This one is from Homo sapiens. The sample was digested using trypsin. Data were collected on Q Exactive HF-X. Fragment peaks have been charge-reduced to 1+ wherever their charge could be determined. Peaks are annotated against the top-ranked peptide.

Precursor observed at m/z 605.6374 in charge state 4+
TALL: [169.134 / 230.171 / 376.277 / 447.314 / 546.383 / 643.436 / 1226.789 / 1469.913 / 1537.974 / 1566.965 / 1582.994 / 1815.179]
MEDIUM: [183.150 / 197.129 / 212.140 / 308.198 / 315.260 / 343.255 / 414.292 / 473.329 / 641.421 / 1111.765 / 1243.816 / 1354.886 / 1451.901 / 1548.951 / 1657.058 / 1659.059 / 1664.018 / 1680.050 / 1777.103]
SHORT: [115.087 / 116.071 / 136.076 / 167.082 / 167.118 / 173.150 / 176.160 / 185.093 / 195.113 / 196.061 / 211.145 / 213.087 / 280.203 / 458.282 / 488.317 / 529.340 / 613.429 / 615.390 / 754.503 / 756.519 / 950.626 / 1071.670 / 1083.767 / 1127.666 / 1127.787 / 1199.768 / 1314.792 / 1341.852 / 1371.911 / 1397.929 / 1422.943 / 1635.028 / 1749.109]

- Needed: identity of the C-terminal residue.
  Lysine [K].

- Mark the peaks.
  {"y1 +K(tmt)": 376.277, "y2 +A": 447.314, "y3 +V": 546.383, "y4 +P": 643.436, "y5 +I": 756.519, "y7 +PP": 950.626, "b8": 1354.886, "b9 +D": 1469.913, "b10 +P": 1566.965, "b11 +P": 1664.018, "b12 +I": 1777.103, "b2-H2O": 167.118, "b9-H2O": 1451.901, "b10-H2O": 1548.951, "a12": 1749.109, "PV-CO internal": 169.134, "PI-CO internal": 183.150, "DP-CO internal": 185.093, "PP internal": 195.113, "PV internal": 197.129, "PI internal": 211.145, "DP internal": 213.087, "PPI internal": 308.198, "whole tag": 230.171}

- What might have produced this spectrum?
  IANILK(tmt)DK(tmt)DPPIPVAK(tmt) - confident

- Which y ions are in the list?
  y1, y2, y3, y4, y5 and y7.

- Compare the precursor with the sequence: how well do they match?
  +0.9 ppm, based on a calculated m/z of 605.6368.

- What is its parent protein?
  Protein disulfide-isomerase A4 (PDIA4, P13667), residues 104 to 119.

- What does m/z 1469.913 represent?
  The peak at m/z 1469.913 belongs to b9, i.e. the first 9 residues (IANILKDKD), charge 1+.